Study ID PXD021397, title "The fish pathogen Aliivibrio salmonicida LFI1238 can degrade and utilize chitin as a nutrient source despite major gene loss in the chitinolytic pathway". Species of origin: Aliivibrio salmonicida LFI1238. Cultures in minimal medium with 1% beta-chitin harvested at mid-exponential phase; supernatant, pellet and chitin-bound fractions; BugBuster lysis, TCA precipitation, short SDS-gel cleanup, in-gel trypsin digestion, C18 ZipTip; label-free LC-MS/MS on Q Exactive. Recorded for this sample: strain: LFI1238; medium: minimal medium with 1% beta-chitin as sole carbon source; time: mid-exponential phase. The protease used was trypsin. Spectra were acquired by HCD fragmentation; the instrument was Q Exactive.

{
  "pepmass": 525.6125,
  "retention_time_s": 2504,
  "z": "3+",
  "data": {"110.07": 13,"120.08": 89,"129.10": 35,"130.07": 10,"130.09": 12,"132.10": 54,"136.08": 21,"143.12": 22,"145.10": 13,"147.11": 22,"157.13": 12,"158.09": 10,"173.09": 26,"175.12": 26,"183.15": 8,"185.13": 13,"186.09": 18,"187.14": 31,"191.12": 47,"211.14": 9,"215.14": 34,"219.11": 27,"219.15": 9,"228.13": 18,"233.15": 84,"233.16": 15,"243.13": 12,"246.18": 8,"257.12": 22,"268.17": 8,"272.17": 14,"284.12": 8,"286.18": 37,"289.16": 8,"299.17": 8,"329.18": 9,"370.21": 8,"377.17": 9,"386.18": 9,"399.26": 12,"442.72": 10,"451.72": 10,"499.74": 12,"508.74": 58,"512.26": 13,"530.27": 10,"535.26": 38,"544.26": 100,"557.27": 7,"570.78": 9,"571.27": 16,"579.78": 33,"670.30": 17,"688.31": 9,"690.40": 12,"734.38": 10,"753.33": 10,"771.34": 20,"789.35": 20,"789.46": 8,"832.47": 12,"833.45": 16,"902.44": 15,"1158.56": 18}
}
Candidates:
* EM[Oxidation]RPSATLNAALATL, probability 99%
Modifications: oxidation on M2
Calculated monoisotopic mass: 1573.8134 Da
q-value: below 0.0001
Source protein: Isocitrate dehydrogenase [NADP] (icd, B6EIM0)
Organism: Aliivibrio salmonicida
Residues the ladder does not order: E1-A6, L12-A13
Annotated peaks: b_10++ at 544.26, y_2+ at 233.15, b_9++ at 508.74, y_1+ at 132.10, b_10-H2O++ at 535.26, y_3-H2O+ at 286.18, y_2-H2O+ at 215.14, b_11++ at 579.78, AT internal at 173.09, NAA internal at 257.12, b_7-H2O+ at 771.34, b_7+ at 789.35, LN internal at 228.13, NA internal at 186.09, b_11+ at 1158.56, b_6-H2O+ at 670.30, b_11-NH3++ at 571.27, b_8+ at 902.44, AL internal at 185.13, AT-CO internal at 145.10, AL-CO internal at 157.13, y_4-H2O+ at 399.26, b_9-H2O++ at 499.74, NA-CO internal at 158.09, b_8++ at 451.72, b_8-H2O++ at 442.72, b_7-H2O++ at 386.18, TLN internal at 329.18, b_6+ at 688.31, b_11-H2O++ at 570.78, LNA internal at 299.17, LNAA internal at 370.21